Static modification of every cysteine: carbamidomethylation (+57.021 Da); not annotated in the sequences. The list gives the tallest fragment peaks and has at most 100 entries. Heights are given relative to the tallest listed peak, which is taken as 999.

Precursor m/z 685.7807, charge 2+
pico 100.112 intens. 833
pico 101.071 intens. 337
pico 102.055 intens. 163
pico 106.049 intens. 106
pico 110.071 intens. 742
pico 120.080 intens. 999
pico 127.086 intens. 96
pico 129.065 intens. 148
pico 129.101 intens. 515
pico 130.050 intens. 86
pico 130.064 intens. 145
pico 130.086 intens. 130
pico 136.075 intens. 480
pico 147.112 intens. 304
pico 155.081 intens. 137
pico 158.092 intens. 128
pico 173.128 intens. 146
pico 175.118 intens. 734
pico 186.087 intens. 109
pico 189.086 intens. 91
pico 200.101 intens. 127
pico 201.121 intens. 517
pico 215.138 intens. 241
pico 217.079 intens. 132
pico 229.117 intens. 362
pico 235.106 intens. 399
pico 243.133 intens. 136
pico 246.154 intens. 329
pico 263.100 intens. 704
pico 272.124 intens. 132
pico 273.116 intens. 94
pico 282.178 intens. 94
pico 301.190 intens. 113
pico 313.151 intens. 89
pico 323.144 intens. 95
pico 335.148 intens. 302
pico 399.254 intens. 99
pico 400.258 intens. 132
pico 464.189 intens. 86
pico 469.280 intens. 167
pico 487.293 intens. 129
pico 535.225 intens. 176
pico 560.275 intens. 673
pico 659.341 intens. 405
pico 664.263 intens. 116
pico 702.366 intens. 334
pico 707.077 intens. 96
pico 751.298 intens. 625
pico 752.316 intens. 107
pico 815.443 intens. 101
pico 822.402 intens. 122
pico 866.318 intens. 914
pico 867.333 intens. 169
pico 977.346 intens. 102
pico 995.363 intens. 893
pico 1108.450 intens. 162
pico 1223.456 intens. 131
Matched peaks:
ion	m/z
immonium E	102.06
immonium F	120.08
y1-NH3	158.09
y1	175.12
a2	235.11
b2	263.10
y2	335.15
y3	464.19
y4	535.23
y5	664.26
y6	751.30
y7	866.32
y8-H2O	977.35
y8	995.36
y9	1108.45
Call: FDIEDSEAECR
Confidence: 99%
Elemental formula: C55H83N15O24S
Calculated mass: 1369.5456 Da
Mass error: +0.9 ppm
Matched intensity: 41%
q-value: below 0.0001
Protein's organism: Mus musculus
Precursor neutral mass: 1369.547 Da

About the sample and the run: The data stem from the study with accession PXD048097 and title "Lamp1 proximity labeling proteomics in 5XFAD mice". The sample was obtained from Mus musculus. Sample details: treatment: proximity labeling with Lamp1 bait. Protease for the digest: trypsin. Fragmentation by HCD; spectra measured on Q Exactive.